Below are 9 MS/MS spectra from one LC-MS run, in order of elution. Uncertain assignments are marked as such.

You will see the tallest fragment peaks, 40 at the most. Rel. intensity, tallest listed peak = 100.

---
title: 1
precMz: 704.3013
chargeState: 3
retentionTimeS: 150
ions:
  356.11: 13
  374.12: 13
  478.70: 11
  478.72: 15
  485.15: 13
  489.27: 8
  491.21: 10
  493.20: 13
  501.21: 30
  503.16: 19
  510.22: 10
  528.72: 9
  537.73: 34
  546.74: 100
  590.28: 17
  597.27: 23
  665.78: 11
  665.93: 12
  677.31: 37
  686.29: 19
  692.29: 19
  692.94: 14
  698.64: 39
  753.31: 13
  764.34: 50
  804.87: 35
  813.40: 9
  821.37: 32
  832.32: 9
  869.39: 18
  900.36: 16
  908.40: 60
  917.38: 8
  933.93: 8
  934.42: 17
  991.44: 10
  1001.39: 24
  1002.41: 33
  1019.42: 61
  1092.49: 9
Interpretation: EDEEGKTETPSSGSSVDDNK
Est. probability: 0.99
Modified residues: none; Measured neutral mass: 2109.882 Da; Stretches of unproven order: D2-E3, G5-E8, P10-S11, D17-K20
Ions assigned:
mz,ion
491.21,y4+
590.28,y5+
677.31,y6+
764.34,y7+
821.37,y8+
908.40,y9+
1092.49,y11+
546.74,y11++
597.27,y12++
804.87,y16++
869.39,y17++
991.44,y19++
374.12,b3+
503.16,b4+
1019.42,b9+
510.22,b9++
537.73,y11-H2O++
356.11,b3-H2O+
485.15,b4-H2O+
900.36,b8-H2O+
1001.39,b9-H2O+
501.21,b9-H2O++
698.64,parent-NH3+++

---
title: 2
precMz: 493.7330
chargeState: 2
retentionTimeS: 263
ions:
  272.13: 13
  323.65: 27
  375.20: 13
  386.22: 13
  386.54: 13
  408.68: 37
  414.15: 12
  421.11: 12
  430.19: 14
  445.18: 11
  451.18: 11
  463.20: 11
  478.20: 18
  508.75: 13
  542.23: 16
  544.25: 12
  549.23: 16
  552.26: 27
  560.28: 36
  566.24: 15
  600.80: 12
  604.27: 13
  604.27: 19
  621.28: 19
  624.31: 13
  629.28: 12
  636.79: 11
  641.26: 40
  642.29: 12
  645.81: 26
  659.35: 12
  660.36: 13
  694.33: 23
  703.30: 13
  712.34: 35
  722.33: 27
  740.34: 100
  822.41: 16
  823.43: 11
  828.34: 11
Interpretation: HPAYDGVVE
Est. probability: 0.40
Measured neutral mass: 985.451 Da
Ions assigned:
mz,ion
641.26,b6+
740.34,b7+
566.24,b5-H2O+
722.33,b7-H2O+
712.34,a7+
272.13,internal DGV

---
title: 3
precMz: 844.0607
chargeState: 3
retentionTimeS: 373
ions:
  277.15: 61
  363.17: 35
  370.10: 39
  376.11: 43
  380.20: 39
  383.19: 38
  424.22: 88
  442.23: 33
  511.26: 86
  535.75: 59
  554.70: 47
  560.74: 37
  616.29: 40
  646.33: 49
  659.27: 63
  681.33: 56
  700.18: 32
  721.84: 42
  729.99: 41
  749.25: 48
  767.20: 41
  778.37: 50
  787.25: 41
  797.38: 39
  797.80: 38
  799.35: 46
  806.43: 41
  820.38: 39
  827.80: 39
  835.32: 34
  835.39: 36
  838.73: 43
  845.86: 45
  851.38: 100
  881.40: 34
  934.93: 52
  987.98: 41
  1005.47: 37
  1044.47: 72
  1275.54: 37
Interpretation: DGGLVDSSGNYFERPKPQYEDR as its M+1 isotope
Est. probability: 0.60
Measured neutral mass: 2529.160 Da (M+1 peak)
Ions assigned:
mz,ion
1044.47,y17++
442.23,b5+
934.93,y15-NH3++
424.22,b5-H2O+

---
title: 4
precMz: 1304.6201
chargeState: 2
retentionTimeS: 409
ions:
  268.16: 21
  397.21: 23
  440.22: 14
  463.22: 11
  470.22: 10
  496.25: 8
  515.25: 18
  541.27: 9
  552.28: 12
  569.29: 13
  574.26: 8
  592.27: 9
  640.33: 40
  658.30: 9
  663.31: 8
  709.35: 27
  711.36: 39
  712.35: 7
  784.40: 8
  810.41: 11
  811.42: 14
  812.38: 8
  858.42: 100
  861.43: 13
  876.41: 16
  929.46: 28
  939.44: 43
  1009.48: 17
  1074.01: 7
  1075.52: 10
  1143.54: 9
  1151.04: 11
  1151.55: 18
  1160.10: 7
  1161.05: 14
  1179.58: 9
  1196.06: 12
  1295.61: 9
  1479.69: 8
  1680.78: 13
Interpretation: APAAEPTATEPAAATEEAAPVAETAAAE
Est. probability: 0.90
Modified residues: none; Measured neutral mass: 2607.226 Da; Stretches of unproven order: A1-E5, P6-A8, P11-E16, E17-A18, P20-E28
Ions assigned:
mz,ion
858.42,y9+
929.46,y10+
440.22,b5+
709.35,b8+
810.41,b9+
939.44,b10+
1479.69,b16+
1295.61,parent-H2O++
268.16,internal APV
569.29,internal PVAETA

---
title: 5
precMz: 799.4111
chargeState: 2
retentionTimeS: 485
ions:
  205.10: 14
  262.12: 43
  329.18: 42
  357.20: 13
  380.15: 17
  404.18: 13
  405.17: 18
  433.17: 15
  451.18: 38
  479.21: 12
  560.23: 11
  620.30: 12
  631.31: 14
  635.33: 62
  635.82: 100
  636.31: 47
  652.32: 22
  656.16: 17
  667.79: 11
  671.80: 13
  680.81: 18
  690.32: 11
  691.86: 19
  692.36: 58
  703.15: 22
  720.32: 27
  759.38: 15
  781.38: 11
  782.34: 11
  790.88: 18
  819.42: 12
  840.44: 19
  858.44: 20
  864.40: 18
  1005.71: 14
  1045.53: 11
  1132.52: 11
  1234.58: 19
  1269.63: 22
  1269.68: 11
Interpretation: SQLPQWVQNINDR
Est. probability: 0.99
Modified residues: none; Measured neutral mass: 1596.808 Da; Stretches of unproven order: S1-Q2, P4-W6, N9-I10, N11-R13
Ions assigned:
mz,ion
404.18,y3+
631.31,y5+
759.38,y6+
858.44,y7+
1269.63,y10+
635.33,y10++
691.86,y11++
329.18,b3+
840.44,y7-H2O+
790.88,parent-NH3++

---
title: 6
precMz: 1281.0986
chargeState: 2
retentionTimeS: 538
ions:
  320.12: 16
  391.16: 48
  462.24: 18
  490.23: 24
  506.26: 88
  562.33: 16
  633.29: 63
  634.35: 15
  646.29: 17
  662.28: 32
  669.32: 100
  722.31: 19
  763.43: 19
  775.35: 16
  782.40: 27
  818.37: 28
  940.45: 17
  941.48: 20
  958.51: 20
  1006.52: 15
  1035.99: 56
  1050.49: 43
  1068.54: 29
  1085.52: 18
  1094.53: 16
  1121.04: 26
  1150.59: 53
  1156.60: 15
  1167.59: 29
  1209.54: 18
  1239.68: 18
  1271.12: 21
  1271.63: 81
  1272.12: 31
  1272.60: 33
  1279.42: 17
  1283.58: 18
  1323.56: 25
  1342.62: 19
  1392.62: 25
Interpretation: DFGAVGDGVTDDTAAVQSALYSSQGK as its M+2 isotope
Est. probability: 0.90
Modified residues: none; Measured neutral mass: 2560.183 Da (M+2 peak); Stretches of unproven order: D1-G3, G6-D7, G8-V9, T10-A15, Q17-A19, S22-K26
Ions assigned:
mz,ion
506.26,y5+
669.32,y6+
782.40,y7+
1068.54,y10+
1167.59,y11+
320.12,b3+
391.16,b4+
490.23,b5+
662.28,b7+
818.37,b9+
1150.59,y11-NH3+
940.45,y19-H2O++
462.24,a5+

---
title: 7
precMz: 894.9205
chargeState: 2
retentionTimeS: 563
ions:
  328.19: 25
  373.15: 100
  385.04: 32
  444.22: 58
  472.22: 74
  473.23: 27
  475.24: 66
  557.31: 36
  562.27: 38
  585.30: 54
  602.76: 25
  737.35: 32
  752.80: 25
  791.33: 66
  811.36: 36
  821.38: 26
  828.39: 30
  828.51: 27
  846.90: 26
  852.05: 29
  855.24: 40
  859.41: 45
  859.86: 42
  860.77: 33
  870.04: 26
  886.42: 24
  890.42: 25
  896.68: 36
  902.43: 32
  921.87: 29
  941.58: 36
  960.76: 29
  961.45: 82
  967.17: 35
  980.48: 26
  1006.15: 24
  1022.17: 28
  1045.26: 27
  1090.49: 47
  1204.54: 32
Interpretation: AWDVINEAVNDSGGWR
Est. probability: 0.99
Modified residues: none; Measured neutral mass: 1787.826 Da; Stretches of unproven order: W2-D3, N10-D11, G13-R16
Ions assigned:
mz,ion
475.24,y4+
562.27,y5+
791.33,y7+
890.42,y8+
961.45,y9+
1090.49,y10+
1204.54,y11+
602.76,y11++
859.41,y15++
373.15,b3+
472.22,b4+
585.30,b5+
828.39,b7+
811.36,b7-NH3+
980.48,b9-H2O+
444.22,a4+
557.31,a5+
886.42,parent-NH3++
328.19,internal DVI

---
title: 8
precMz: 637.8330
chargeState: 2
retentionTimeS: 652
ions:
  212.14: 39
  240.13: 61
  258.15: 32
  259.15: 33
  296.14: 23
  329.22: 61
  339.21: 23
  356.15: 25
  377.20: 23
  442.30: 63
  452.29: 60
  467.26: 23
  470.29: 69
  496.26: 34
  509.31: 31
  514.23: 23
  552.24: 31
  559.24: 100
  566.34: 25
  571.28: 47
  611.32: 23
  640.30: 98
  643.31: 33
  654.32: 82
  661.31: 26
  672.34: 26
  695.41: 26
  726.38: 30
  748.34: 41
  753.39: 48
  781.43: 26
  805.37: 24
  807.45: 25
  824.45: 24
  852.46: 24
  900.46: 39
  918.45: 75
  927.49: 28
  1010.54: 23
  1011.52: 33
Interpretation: GTVVLGSQGGATVE
Est. probability: 0.90
Modified residues: none; Measured neutral mass: 1273.651 Da; Stretches of unproven order: G1-V3, Q8-A11, T12-E14
Ions assigned:
mz,ion
661.31,y7+
748.34,y8+
805.37,y9+
918.45,y10+
258.15,b3+
470.29,b5+
927.49,b11+
643.31,y7-H2O+
240.13,b3-H2O+
339.21,b4-H2O+
452.29,b5-H2O+
509.31,b6-H2O+
781.43,b9-H2O+
1010.54,b12-H2O+
1011.52,b12-NH3+
442.30,a5+

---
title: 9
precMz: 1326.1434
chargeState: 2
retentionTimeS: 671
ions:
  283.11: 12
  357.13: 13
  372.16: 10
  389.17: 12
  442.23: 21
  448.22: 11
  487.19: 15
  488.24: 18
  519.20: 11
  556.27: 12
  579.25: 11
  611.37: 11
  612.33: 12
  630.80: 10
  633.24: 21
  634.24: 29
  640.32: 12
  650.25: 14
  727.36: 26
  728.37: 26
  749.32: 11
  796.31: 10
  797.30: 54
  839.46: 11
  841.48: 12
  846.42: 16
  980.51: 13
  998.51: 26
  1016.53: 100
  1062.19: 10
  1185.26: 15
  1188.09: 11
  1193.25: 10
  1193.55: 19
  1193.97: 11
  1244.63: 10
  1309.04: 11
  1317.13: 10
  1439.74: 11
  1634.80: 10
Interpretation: DTATVGSITGLPSGTVNALVYN[Deamidated]GNAEE
Est. probability: 0.65
Could also be: DTATVGSITGLPSGTVNALVYNGNAEE as its M+1 isotope - 0.20
Measured neutral mass: 2650.272 Da
Ions assigned for the first candidate:
mz,ion
519.20,y5+
634.24,y6+
797.30,y7+
389.17,b4+
488.24,b5+
846.42,b9+
1016.53,b11+
727.36,b8-H2O+
998.51,b11-H2O+
1439.74,b16-H2O+
1317.13,parent-H2O++
372.16,internal GNAE
442.23,internal PSGTV

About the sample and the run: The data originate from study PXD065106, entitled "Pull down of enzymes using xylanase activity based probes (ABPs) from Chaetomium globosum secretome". The biological source of the sample is Chaetomium globosum. The sample: material: secretome; medium: Mandels medium with 10 g/L arabinoxylan; extract: streptavidin bead pull-down, tryptic digest. Proteins were subjected to digestion with trypsin. Measurements were performed with timsTOF HT as the instrument.